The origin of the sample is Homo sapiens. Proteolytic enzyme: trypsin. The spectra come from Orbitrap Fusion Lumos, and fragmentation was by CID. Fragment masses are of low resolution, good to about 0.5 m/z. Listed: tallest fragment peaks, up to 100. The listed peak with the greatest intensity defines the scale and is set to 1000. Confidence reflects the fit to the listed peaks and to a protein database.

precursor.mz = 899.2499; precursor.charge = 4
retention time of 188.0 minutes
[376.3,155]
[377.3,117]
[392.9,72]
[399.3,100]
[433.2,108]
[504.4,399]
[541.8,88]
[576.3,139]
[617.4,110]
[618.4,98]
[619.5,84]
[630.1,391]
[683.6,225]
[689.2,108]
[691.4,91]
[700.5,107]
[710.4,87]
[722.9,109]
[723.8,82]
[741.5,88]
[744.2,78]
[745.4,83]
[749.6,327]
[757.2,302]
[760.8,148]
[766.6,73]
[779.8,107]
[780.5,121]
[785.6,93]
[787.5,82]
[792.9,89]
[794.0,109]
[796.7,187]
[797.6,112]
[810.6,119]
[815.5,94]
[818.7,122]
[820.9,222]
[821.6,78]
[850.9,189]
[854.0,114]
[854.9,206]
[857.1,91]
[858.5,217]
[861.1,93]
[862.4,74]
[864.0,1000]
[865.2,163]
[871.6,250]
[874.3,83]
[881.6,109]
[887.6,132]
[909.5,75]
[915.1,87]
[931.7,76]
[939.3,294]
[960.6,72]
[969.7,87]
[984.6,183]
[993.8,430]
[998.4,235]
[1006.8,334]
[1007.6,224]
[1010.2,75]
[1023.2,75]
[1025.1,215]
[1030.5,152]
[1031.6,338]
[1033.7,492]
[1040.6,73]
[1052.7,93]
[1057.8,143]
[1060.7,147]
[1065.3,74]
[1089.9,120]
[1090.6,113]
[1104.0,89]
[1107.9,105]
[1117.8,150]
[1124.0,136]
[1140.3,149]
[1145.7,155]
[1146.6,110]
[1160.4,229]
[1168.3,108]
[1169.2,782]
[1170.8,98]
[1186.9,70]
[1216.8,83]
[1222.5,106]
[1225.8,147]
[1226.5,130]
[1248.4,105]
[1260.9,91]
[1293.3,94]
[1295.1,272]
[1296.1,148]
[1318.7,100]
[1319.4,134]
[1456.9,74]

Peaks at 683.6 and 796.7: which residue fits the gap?
The residue mass of leucine or isoleucine (L/I) is 113.1, which matches the gap of 113.1.

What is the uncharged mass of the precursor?
The neutral mass is 3592.970 Da, from (m/z − 1.00728) × 4.

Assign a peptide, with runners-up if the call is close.
(tmt)-NLLILYDAIGTLADSVGHHLNQPEYIQK(tmt), 99%

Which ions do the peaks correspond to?
376.3 [y1], 504.4 [y2], 617.4 [y3], 630.1 [b9++], 683.6 [b4], 780.5 [y4], 796.7 [b5], 797.6 [b5 M+1], 818.7 [y11++], 909.5 [y5], 1006.8 [y6], 1007.6 [y6 M+1], 1089.9 [y17++], 1140.3 [y18++], 1145.7 [b8], 1146.6 [b8 M+1], 1260.9 [y21++], 1295.1 [b22++]

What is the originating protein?
Transportin-2 (TNPO2, O14787), residues 534 to 561.

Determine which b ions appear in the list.
b4, b5, b8, b9 and b22.

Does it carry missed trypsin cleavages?
Zero.

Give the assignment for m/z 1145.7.
Peak m/z 1145.7 -> b8: the first 8 residues (NLLILYDA), charge 1+.